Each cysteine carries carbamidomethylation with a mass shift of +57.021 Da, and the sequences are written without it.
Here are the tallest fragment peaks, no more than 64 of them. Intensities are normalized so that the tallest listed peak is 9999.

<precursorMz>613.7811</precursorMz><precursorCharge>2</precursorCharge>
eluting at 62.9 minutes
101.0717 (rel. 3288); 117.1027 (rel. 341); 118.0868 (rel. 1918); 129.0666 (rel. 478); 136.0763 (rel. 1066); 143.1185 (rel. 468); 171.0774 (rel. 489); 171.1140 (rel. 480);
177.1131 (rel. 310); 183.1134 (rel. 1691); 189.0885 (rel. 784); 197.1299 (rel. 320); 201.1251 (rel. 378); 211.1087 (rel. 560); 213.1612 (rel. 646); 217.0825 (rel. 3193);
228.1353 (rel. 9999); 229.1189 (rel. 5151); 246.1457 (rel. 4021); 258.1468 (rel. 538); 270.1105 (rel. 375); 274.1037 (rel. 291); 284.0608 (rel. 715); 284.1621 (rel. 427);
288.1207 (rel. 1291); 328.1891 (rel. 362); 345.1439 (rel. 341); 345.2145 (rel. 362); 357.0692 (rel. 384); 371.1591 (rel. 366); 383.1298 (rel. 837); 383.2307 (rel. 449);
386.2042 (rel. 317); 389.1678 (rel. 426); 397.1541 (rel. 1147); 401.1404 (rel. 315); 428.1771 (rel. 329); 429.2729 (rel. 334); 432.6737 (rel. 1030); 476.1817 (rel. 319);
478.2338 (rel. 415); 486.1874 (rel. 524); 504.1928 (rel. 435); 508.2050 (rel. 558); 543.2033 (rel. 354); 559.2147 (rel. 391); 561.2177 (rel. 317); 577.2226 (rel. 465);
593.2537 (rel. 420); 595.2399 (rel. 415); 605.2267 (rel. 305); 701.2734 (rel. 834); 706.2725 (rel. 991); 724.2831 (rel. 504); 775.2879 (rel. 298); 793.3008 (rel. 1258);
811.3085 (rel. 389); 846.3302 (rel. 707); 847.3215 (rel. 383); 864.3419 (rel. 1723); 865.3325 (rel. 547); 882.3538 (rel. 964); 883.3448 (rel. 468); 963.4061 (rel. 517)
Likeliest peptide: TDATDGYSAVQV (confident)
Molecular formula: C51H79N13O22; Theoretical neutral mass: 1225.5463 Da; Error: +1.1 ppm; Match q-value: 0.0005; Precursor neutral mass: 1225.548 Da; Cleavage: one end was not made by the enzyme
Fragment ions: 101.0717 [imm(Q)], 118.0868 [y1], 136.0763 [imm(Y)], 143.1185 [internal AV-CO], 171.1140 [internal AV], 189.0885 [a2], 217.0825 [b2], 228.1353 [y2-H2O], 229.1189 [y2-NH3], 246.1457 [y2], 258.1468 [internal SAV], 270.1105 [b3-H2O], 274.1037 [internal TDG], 288.1207 [b3], 328.1891 [y3-NH3], 345.1439 [internal ATDG], 345.2145 [y3], 371.1591 [b4-H2O], 386.2042 [internal SAVQ], 389.1678 [b4], 486.1874 [b5-H2O], 504.1928 [b5], 543.2033 [b6-H2O], 561.2177 [b6], 706.2725 [b7-H2O], 724.2831 [b7], 793.3008 [b8-H2O], 811.3085 [b8], 864.3419 [b9-H2O], 882.3538 [b9], 963.4061 [b10-H2O]

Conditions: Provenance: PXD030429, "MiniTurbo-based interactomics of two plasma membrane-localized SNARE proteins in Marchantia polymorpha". Sample species: Marchantia polymorpha. The protein sample was treated with trypsin for digestion. Data were collected with HCD fragmentation on Q Exactive.